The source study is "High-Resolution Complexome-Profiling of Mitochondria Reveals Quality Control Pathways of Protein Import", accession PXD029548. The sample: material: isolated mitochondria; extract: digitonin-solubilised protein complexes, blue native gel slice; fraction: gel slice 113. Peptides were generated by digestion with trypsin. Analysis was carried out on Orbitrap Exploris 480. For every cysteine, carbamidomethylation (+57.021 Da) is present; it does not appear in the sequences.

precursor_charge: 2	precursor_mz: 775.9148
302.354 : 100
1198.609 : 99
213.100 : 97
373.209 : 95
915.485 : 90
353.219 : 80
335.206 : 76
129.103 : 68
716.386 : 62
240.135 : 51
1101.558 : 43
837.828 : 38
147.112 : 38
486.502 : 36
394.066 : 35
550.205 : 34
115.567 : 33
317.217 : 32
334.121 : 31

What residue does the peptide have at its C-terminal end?
Residue: lysine (K).

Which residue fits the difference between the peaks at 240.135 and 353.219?
The spacing of 113.084 matches leucine or isoleucine (L/I), whose residue mass is 113.084.

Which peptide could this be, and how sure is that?
(-17.03)-QKLPWAQLTEPEK (prob. 99%)

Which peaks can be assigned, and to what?
129.103: y1-H2O
147.112: y1
240.135: b2
335.206: b3-H2O
353.219: b3
373.209: y3
716.386: y6
915.485: y8
1101.558: y9
1198.609: y10